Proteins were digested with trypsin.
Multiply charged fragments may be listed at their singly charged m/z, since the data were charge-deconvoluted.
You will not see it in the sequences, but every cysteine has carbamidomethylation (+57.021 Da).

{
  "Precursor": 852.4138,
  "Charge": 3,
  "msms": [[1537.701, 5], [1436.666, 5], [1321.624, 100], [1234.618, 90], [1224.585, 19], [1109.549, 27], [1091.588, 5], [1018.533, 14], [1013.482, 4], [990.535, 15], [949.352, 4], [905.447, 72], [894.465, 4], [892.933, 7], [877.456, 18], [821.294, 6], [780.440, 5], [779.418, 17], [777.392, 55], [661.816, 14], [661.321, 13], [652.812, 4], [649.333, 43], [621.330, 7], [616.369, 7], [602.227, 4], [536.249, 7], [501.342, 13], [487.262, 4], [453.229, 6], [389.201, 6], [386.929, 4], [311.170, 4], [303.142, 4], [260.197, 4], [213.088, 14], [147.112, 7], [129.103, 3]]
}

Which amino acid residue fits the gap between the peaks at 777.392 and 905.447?
The separation is 128.055, consistent with glutamine (Q) at residue mass 128.059.

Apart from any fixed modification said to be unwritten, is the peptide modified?
Modifications to report: none.

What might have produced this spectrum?
YRDTIQQLTDPDTNDYDQLLK 99%

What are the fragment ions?
| m/z | ion |
|---|---|
| 129.103 | y1-H2O |
| 147.112 | y1 |
| 213.088 | internal DP |
| 260.197 | y2 |
| 303.142 | b2-NH3 |
| 389.201 | b6(2+) |
| 453.229 | b7(2+) |
| 501.342 | y4 |
| 536.249 | b4 |
| 616.369 | y5 |
| 649.333 | b5 |
| 652.812 | y11-NH3(2+) |
| 661.321 | y11(2+) |
| 777.392 | b6 |
| 779.418 | y6 |
| 877.456 | a7 |
| 894.465 | y7 |
| 905.447 | b7 |
| 990.535 | a8 |
| 1018.533 | b8 |
| 1109.549 | y9 |
| 1224.585 | y10 |
| 1234.618 | b10 |
| 1321.624 | y11 |
| 1436.666 | y12 |
| 1537.701 | y13 |